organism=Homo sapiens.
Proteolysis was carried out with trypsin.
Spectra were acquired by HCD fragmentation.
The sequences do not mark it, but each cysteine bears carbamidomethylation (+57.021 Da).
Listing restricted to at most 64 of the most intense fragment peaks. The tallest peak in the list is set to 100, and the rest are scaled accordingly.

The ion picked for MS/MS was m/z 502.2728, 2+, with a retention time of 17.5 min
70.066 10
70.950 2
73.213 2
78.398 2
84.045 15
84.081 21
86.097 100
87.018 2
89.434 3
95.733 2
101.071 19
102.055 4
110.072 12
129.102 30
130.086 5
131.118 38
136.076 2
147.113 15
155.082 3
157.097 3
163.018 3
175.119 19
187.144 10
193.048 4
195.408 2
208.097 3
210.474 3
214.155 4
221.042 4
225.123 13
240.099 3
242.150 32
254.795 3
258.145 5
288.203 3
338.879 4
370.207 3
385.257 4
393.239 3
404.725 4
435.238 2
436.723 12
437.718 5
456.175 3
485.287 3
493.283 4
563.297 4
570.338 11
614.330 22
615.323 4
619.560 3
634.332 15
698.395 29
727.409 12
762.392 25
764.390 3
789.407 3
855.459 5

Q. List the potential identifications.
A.
* LQQAQM[Oxidation]LR	strong, 95%

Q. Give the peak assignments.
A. y1+ +R 175.119; y2+ +L 288.203; y3+ +M[Oxidation] 435.238; y4+ +Q 563.297; y5+ +A 634.332; y6+ +Q 762.392; b2+ +LQ 242.150; b3+ +Q 370.207; y5-CH4SO+ 570.338; y6-CH4SO+ 698.395; b2-NH3+ 225.123; a2+ 214.155; imm(Q-NH3) 84.045; imm(L/I) 86.097; imm(Q) 101.071

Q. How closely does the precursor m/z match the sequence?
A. The expected m/z is 502.2713, making the error +3.0 ppm.